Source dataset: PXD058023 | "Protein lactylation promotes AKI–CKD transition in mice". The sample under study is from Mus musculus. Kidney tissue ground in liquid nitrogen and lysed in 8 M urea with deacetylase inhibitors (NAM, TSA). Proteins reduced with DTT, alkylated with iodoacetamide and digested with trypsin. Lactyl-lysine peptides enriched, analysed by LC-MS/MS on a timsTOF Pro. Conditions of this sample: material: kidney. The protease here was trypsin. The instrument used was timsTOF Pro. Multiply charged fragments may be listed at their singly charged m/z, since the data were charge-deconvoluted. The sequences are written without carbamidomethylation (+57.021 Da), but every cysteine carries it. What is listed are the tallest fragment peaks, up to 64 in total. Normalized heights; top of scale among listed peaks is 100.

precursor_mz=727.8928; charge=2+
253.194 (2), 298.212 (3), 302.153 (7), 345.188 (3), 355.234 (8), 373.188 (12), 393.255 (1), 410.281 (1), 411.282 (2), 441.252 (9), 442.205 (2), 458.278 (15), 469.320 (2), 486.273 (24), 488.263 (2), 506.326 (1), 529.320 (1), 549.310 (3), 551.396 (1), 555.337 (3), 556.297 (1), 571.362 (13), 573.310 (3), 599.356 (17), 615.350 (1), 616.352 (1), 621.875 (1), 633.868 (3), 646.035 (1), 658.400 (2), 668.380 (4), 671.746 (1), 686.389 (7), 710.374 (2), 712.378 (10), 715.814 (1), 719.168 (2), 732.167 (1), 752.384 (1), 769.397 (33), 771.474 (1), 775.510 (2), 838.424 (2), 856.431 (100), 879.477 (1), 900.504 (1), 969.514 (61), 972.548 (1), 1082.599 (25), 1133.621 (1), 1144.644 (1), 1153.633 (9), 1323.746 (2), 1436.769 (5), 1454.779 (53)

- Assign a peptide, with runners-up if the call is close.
  MGLALISGYNLFR (confidence 99%)

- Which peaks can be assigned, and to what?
  int. LAL at 298.212 | b3 at 302.153 | int. GLAL at 355.234 | b4 at 373.188 | a5 at 458.278 | b5 at 486.273 | y4 at 549.310 | a6 at 571.362 | b6 at 599.356 | y11^2 at 633.868 | a7 at 658.400 | b7-H2O at 668.380 | b7 at 686.389 | y5 at 712.378 | y6 at 769.397 | y7-H2O at 838.424 | y7 at 856.431 | y8 at 969.514 | y9 at 1082.599 | y10 at 1153.633 | y12 at 1323.746 | precursor at 1454.779

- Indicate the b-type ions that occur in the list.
  b3, b4, b5, b6 and b7.